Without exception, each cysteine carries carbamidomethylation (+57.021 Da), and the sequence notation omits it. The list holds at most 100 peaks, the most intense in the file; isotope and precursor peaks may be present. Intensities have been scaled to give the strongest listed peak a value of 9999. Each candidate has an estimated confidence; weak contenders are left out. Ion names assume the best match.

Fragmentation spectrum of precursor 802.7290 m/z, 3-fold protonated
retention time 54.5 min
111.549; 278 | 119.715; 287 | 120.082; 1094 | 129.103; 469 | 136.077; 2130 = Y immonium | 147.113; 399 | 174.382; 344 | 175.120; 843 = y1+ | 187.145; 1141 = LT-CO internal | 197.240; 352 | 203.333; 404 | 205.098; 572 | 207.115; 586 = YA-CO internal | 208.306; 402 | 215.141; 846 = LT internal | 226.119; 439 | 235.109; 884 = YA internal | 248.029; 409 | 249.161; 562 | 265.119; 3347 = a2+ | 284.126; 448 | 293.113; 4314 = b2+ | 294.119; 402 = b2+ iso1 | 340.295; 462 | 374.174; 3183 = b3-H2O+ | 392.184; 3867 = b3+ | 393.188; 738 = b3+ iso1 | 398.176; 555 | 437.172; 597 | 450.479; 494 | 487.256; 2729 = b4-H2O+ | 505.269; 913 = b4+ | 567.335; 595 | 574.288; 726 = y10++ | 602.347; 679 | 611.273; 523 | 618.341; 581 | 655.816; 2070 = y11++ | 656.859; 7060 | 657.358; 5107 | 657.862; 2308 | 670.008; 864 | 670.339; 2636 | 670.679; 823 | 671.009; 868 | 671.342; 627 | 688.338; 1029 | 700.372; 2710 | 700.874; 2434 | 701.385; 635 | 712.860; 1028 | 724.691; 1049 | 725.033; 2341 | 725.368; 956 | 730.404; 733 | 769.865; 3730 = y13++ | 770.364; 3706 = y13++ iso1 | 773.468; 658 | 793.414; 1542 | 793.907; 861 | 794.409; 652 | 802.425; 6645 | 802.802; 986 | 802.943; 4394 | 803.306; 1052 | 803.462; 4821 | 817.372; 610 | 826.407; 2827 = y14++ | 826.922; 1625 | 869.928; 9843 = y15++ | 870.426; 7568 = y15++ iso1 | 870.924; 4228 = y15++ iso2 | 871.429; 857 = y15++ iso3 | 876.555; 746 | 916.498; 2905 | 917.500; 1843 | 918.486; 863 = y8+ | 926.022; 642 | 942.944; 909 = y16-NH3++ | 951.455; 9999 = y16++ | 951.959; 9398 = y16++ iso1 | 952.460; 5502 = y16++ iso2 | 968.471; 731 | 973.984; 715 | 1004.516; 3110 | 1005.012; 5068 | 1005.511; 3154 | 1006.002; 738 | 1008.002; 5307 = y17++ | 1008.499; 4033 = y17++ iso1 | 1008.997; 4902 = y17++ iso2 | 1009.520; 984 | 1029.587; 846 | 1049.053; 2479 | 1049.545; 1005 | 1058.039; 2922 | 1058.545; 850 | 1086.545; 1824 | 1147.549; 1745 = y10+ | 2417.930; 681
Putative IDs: {"EYVLYSLDLYNDSAHYALTR": 0.99}
Elemental formula: C110H160N26O35
Theoretical neutral mass: 2405.1539 Da
Intensity explained: 51%
Cleavages seen: 10 of 19
From protein: Cytoplasmic FMR1-interacting protein 1 (CYFIP1, Q7L576)
Position in protein: 662-681
Organism: Homo sapiens
Precursor neutral mass: 2405.165 Da

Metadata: The analysed material came from Homo sapiens. Fragmentation was done with HCD.